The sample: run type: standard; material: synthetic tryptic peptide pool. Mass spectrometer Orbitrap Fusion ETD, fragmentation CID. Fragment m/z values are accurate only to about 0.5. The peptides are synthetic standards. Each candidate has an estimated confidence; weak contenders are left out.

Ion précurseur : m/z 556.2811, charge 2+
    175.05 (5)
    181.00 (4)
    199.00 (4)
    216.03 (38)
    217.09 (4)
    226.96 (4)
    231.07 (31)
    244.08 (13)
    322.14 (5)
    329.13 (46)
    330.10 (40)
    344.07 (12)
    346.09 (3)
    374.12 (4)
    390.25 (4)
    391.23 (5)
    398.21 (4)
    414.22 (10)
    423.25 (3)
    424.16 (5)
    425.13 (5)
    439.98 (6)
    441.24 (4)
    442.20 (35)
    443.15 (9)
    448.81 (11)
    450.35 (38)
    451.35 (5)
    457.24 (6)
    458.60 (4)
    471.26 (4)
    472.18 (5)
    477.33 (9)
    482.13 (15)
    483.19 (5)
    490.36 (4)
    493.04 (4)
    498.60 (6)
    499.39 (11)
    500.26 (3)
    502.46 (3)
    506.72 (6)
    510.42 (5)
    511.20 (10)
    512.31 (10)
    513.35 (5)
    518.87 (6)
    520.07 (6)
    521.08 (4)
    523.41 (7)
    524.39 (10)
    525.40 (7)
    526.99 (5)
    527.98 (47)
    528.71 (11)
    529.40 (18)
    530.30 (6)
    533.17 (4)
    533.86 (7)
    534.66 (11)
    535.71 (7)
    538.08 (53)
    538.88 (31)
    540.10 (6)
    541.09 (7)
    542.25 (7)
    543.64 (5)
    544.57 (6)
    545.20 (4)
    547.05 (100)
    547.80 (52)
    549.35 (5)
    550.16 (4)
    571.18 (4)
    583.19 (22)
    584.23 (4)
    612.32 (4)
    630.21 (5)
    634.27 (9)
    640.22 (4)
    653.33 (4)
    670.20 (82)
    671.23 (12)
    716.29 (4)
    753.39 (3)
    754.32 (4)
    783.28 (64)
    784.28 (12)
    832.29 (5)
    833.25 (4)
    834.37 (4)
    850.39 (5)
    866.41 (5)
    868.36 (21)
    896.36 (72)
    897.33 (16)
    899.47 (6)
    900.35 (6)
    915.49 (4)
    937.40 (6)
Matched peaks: 175.05 y(1), 322.14 y(2), 482.13 y(3), 583.19 y(4), 670.20 y(5), 783.28 y(6), 896.36 y(7), 448.81 y(7)²⁺, 216.03 b(2), 329.13 b(3), 442.20 b(4), 630.21 b(6), 937.40 b(8), 199.00 b(2)-NH3, 424.16 b(4)-H2O, 511.20 b(5)-H2O, 612.32 b(6)-H2O, 414.22 a(4), 547.05 p-H2O²⁺, 443.15 b(4) iso1, 483.19 y(3) iso1, 584.23 y(4) iso1, 671.23 y(5) iso1, 784.28 y(6) iso1, 897.33 y(7) iso1
What it could be: {"SQLLSTC[Carbamidomethyl]FR": 0.99}
Theoretical neutral mass: 1110.5492 Da | Precursor error: -1.4 ppm | Share of listed intensity explained: 46% | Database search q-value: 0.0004 | Order not fixed by the main ion series: S1-Q2